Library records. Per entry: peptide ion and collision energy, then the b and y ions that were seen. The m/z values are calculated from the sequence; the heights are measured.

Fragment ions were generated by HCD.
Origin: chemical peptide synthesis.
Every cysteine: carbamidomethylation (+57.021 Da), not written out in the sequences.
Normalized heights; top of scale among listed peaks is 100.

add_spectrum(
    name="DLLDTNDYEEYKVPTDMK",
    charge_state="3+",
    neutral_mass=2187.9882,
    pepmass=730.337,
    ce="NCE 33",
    mz_array=[147.113,229.118,278.153,342.202,393.180,457.229,494.228,558.277,591.281,620.300,690.349,701.832,759.345,816.367,818.444,866.890,924.404,980.946,1110.550,1239.593,1402.656,1517.683],
    intensity_array=[17,100,48,8,6,3,4,1,99,1,23,9,7,9,10,21,30,17,9,11,5,2],
    label=["y1+","b2+","y2+","b3+","y3+","b4+","y4+","b5+","y5+","y10++","y6+","y11++","y12++","y13++","y7+","y14++","y15++","y16++","y9+","y10+","y11+","y12+"]
)

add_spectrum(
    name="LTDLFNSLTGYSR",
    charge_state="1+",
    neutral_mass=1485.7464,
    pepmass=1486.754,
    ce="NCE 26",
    mz_array=[175.119,482.236,696.367,783.400,897.442,1005.525,1044.511,1062.547,1157.595,1225.610,1272.622],
    intensity_array=[7,5,3,3,3,2,5,2,100,4,6],
    label=["y1+","y4+","y6+","y7+","y8+","b9+","y9+","b10+","y10+","b11+","y11+"]
)

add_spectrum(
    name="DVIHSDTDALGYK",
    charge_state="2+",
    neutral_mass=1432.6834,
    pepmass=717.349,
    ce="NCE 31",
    mz_array=[147.113,215.103,310.176,367.198,465.246,480.282,551.319,552.278,553.759,610.301,659.836,767.393,882.420,954.416,969.452,1067.500,1106.511,1124.522,1287.585],
    intensity_array=[36,29,18,25,19,10,14,5,100,31,5,7,18,20,68,7,45,13,7],
    label=["y1+","b2+","y2+","y3+","b4+","y4+","y5+","b5+","y10++","y11++","y12++","y7+","y8+","b9+","y9+","b10+","y10+","b11+","b12+"]
)